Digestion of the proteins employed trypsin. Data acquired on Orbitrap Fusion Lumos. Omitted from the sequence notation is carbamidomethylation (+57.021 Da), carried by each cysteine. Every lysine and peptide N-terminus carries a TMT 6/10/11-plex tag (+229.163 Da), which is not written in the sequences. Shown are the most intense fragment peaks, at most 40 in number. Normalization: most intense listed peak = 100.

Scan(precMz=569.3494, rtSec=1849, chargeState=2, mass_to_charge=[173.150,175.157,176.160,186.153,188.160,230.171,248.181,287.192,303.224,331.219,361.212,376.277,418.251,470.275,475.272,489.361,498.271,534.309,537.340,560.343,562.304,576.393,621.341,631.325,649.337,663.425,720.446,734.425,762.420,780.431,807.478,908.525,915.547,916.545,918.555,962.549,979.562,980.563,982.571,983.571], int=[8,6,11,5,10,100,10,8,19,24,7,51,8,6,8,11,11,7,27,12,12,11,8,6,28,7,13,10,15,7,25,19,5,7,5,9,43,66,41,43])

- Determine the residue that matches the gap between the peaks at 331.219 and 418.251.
  Delta = 87.032; match: serine (S) (residue mass 87.032).

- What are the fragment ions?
  - 376.28: y1 +K
- 489.36: y2 +I
- 576.39: y3 +S
- 663.43: y4 +S
- 720.45: y5 +G
- 807.48: y6 +S
- 331.22: b1 +T
- 418.25: b2 +S
- 475.27: b3 +G
- 562.30: b4 +S
- 649.34: b5 +S
- 762.42: b6 +I
- 631.33: b5-H2O
- 303.22: a1
- 534.31: a4
- 621.34: a5
- 734.43: a6
- 560.34: precursor-H2O++
- 230.17: tag ion

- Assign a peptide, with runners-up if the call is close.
  TSGSSIK
Match probability: 0.99
Lower-ranked matches: none in contention

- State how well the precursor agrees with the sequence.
  Calculated m/z: 569.3476; error: +3.1 ppm.